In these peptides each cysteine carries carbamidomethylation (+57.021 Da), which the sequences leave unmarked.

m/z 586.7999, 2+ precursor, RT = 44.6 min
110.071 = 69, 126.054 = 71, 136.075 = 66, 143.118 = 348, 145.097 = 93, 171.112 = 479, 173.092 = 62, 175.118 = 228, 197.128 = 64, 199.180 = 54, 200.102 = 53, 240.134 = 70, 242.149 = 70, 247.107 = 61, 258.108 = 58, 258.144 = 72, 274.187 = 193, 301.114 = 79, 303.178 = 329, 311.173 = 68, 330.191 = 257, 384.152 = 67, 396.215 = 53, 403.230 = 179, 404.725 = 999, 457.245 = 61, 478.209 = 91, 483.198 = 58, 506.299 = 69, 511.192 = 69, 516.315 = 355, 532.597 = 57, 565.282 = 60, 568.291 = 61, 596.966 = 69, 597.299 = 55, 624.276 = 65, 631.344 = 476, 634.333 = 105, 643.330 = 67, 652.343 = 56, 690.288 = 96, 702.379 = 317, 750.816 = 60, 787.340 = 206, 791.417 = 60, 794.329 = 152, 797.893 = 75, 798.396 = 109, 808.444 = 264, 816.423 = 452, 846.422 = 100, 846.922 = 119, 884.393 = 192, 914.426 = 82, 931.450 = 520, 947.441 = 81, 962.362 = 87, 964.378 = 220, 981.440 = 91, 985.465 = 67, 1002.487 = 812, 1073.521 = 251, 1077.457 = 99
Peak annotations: {"175.118": "y1 +R", "274.187": "y2 +V", "403.230": "y3 +E", "516.315": "y4 +I", "631.344": "y5 +D", "702.379": "y6 +A", "816.423": "y7 +N", "931.450": "y8 +D", "1002.487": "y9 +A", "1073.521": "y10 +A", "171.112": "b2 +VA", "242.149": "b3 +A", "914.426": "y8-NH3", "985.465": "y9-NH3", "143.118": "a2", "258.108": "int. AAD", "301.114": "int. ADN"}
ID: VAADNADIEVR (prob. 0.99)
Chemical formula: C48H81N15O19; Calculated monoisotopic mass: 1171.5833 Da; Precursor error: +1.6 ppm

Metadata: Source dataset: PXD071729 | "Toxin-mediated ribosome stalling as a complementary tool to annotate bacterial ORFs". Origin (species): Mycobacterium tuberculosis H37Rv. The enzyme used for digestion was trypsin. Acquisition was done on Orbitrap Eclipse.